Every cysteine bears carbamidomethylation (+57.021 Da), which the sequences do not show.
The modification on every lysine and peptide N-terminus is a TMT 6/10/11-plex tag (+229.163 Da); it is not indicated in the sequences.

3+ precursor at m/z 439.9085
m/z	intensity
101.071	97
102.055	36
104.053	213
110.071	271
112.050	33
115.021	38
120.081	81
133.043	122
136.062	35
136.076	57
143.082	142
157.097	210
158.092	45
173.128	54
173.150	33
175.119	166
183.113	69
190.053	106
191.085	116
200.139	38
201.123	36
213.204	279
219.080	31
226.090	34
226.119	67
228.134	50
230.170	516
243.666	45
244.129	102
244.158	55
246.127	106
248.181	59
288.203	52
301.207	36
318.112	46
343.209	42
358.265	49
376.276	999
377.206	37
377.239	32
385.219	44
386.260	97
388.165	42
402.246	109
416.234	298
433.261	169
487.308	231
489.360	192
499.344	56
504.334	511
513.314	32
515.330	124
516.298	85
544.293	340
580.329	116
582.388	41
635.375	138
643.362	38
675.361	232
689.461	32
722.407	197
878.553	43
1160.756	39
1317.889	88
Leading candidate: ADQVCINLR
Confidence: very strong
Modifications: only the fixed ones
Molecular formula: C52[13C]4H97N16[15N]O17S
Theoretical neutral mass: 1316.7074 Da
Intensity explained: 29%
Bond coverage: 8 of 8
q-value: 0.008
Protein: EGF-containing fibulin-like extracellular matrix protein 1 (EFEMP1, Q12805)
Protein positions: 186-194
Organism: Homo sapiens
Neutral mass: 1316.704 Da
Order taken from the database: none
Peak labels:
101.071	97	immonium Q
102.055	36	unknown
104.053	213	unknown
110.071	271	unknown
112.050	33	unknown
115.021	38	unknown
120.081	81	unknown
133.043	122	immonium C(cam)
136.062	35	unknown
136.076	57	unknown
143.082	142	unknown
157.097	210	unknown
158.092	45	y1-NH3+
173.128	54	unknown
173.150	33	unknown
175.119	166	y1+
183.113	69	unknown
190.053	106	unknown
191.085	116	unknown
200.139	38	unknown
201.123	36	unknown
213.204	279	unknown
219.080	31	unknown
226.090	34	unknown
226.119	67	unknown
228.134	50	unknown
230.170	516	whole tag
243.666	45	unknown
244.129	102	unknown
244.158	55	unknown
246.127	106	unknown
248.181	59	unknown
288.203	52	y2+
301.207	36	b1+
318.112	46	unknown
343.209	42	unknown
358.265	49	unknown
376.276	999	unknown
377.206	37	unknown
377.239	32	unknown
385.219	44	y3-NH3+
386.260	97	unknown
388.165	42	unknown
402.246	109	y3+
416.234	298	b2+
433.261	169	unknown
487.308	231	unknown
489.360	192	unknown
499.344	56	unknown
504.334	511	unknown
513.314	32	unknown
515.330	124	y4+
516.298	85	a3+
544.293	340	b3+
580.329	116	unknown
582.388	41	unknown
635.375	138	unknown
643.362	38	b4+
675.361	232	y5+
689.461	32	unknown
722.407	197	unknown
878.553	43	unknown
1160.756	39	unknown
1317.889	88	unknown

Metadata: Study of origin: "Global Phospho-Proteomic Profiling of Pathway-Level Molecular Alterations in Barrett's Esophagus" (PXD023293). The sample comes from Homo sapiens. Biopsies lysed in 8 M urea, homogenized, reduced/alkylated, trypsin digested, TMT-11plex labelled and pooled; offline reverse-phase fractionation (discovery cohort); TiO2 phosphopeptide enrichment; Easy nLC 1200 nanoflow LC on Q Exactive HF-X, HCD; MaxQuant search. Conditions of this sample: material: esophageal biopsy; multiplexed: Barrett's esophagus, paired adjacent normal and non-Barrett's control biopsies. Protease: trypsin. MS instrument: Q Exactive HF-X. Multiply charged fragments may be listed at their singly charged m/z, since the data were charge-deconvoluted.